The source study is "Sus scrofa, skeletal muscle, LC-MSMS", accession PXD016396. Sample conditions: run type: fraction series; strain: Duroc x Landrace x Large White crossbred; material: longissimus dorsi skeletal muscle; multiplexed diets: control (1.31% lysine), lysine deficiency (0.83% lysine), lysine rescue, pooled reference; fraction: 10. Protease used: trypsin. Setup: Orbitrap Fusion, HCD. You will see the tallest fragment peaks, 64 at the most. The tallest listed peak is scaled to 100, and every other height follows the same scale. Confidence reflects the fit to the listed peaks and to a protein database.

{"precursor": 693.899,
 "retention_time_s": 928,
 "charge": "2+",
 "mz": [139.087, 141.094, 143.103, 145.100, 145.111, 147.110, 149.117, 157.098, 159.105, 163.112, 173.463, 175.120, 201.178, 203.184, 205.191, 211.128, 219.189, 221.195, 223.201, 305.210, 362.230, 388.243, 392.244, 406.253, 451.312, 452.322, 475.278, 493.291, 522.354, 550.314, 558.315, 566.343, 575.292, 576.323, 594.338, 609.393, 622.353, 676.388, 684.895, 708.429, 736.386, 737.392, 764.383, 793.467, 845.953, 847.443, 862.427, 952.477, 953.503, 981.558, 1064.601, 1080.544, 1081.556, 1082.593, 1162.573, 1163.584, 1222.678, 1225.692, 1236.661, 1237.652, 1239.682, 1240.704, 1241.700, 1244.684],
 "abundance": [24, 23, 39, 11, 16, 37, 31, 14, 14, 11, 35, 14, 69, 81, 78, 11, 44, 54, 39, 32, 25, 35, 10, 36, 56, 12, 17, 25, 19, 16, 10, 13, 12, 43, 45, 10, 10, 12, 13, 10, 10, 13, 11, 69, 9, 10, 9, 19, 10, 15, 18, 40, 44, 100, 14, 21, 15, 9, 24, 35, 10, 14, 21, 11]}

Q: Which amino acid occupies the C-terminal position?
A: Lysine [K].

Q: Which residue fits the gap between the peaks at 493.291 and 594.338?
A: The observed gap, 101.047, agrees with the residue mass of threonine (T), 101.048.

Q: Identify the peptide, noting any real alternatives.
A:
1. (itraq8)-TSTPSSAK(itraq8), 99%

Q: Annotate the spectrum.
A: 451.31 [y1]; 522.35 [y2]; 609.39 [y3]; 793.47 [y5]; 981.56 [y7]; 406.25 [b1]; 493.29 [b2]; 594.34 [b3]; 475.28 [b2-H2O]; 576.32 [b3-H2O]; 847.44 [b6-H2O]; 566.34 [a3]; 684.90 [precursor-H2O++]; 305.21 [tag ion]

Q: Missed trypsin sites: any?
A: It has none.

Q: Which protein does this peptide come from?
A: Microtubule-associated protein (MAPT, A0A286ZJ75), residues 504 to 511; number of other genes with the same peptide: 10.

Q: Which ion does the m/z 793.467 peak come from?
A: Peak m/z 793.467 -> y5: the last 5 residues (PSSAK), charge 1+.

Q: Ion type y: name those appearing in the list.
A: y1, y2, y3, y5 and y7.